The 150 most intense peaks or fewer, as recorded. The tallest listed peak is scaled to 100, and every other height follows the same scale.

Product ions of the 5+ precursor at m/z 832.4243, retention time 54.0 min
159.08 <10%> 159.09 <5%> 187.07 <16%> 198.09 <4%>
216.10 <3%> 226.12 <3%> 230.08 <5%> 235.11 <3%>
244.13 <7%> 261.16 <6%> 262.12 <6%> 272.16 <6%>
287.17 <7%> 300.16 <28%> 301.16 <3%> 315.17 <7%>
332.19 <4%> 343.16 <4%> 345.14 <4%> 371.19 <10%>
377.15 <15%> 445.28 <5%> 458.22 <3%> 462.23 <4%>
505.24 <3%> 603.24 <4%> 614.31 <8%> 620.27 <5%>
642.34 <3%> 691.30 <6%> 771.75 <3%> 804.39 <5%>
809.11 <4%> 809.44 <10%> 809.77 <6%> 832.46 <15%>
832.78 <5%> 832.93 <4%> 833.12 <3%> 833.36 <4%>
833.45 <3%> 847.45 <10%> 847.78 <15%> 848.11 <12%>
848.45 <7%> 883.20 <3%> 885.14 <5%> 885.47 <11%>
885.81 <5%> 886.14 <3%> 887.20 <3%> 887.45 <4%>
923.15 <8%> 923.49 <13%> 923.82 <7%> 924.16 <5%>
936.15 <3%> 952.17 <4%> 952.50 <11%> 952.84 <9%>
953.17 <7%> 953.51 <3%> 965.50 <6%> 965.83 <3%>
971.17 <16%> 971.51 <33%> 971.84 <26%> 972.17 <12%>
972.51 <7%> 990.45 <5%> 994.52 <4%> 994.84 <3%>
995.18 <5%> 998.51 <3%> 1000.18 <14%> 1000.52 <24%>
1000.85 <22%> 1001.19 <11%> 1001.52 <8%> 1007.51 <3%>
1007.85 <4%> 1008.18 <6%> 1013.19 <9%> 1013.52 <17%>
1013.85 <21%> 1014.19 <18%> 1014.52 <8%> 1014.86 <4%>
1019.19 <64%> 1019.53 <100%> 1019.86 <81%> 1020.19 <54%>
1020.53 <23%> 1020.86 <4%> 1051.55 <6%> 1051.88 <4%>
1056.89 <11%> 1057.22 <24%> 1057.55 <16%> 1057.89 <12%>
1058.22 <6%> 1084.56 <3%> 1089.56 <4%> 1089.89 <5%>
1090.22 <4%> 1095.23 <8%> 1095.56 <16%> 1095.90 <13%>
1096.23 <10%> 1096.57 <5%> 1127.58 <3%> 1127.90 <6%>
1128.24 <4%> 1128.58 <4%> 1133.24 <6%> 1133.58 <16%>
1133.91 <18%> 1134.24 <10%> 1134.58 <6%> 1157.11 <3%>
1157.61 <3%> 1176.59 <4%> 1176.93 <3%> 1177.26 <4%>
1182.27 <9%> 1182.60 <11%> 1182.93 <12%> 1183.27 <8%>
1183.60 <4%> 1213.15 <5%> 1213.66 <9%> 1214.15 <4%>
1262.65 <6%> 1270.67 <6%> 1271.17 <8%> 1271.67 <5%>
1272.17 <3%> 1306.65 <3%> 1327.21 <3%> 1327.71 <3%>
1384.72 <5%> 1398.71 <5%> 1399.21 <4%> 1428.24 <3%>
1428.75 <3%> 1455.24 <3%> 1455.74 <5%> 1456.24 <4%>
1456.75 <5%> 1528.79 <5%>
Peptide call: DAIASGVFNDLGSGSNIDLC[Carbamidomethyl]VIRKGSVEYLRNYELANK (99%)
Mods: carbamidomethylation on C20 | Elemental formula: C180H289N51O60S | Calculated mass: 4157.0852 Da | Precursor error: -0.0 ppm | Explained intensity: 72% | Observed mass: 4157.085 Da
Annotation: 159.08 -> a2, 187.07 -> b2, 198.09 -> internal ASG-H2O, 216.10 -> internal ASG, 230.08 -> internal ND, 244.13 -> y2-NH3, 261.16 -> y2, 262.12 -> internal FN, 272.16 -> a3, 300.16 -> b3, 301.16 -> b3 iso1, 315.17 -> y3-NH3, 332.19 -> y3, 343.16 -> internal NDL, 371.19 -> b4, 377.15 -> internal FND, 445.28 -> y4, 458.22 -> b5, 614.31 -> b7, 642.34 -> y10^2+, 809.11 -> y20^3+, 809.44 -> y20^3+ iso1, 809.77 -> y20^3+ iso2, 847.45 -> y21^3+, 847.78 -> y21^3+ iso1, 848.11 -> y21^3+ iso2, 848.45 -> y21^3+ iso3, 885.14 -> y22^3+, 885.47 -> y22^3+ iso1, 885.81 -> y22^3+ iso2, 886.14 -> y22^3+ iso3, 923.15 -> y23^3+, 923.49 -> y23^3+ iso1, 923.82 -> y23^3+ iso2, 924.16 -> y23^3+ iso3, 952.17 -> y24^3+, 952.50 -> y24^3+ iso1, 952.84 -> y24^3+ iso2, 953.17 -> y24^3+ iso3, 971.17 -> y25^3+, 971.51 -> y25^3+ iso1, 971.84 -> y25^3+ iso2, 972.17 -> y25^3+ iso3, 990.45 -> b10, 1000.18 -> y26^3+, 1000.52 -> y26^3+ iso1, 1000.85 -> y26^3+ iso2, 1001.19 -> y26^3+ iso3, 1019.19 -> y27^3+, 1019.53 -> y27^3+ iso1, 1019.86 -> y27^3+ iso2, 1020.19 -> y27^3+ iso3, 1056.89 -> y28^3+, 1057.22 -> y28^3+ iso1, 1057.55 -> y28^3+ iso2, 1057.89 -> y28^3+ iso3, 1095.23 -> y29^3+, 1095.56 -> y29^3+ iso1, 1095.90 -> y29^3+ iso2, 1096.23 -> y29^3+ iso3, 1133.24 -> y30^3+, 1133.58 -> y30^3+ iso1, 1133.91 -> y30^3+ iso2, 1134.24 -> y30^3+ iso3, 1182.27 -> y31^3+, 1182.60 -> y31^3+ iso1, 1182.93 -> y31^3+ iso2, 1183.27 -> y31^3+ iso3, 1213.15 -> y20^2+, 1213.66 -> y20^2+ iso1, 1214.15 -> y20^2+ iso2, 1270.67 -> y21^2+, 1271.17 -> y21^2+ iso1, 1271.67 -> y21^2+ iso2, 1272.17 -> y21^2+ iso3, 1327.21 -> y22^2+, 1327.71 -> y22^2+ iso1

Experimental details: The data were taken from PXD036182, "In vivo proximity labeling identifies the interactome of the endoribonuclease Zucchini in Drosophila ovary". Organism(s): Drosophila melanogaster. Sample details: material: ovary; extract: streptavidin-enriched biotinylated peptides. For digestion, trypsin was used. Fragmentation was carried out by HCD, with Orbitrap Eclipse as the instrument.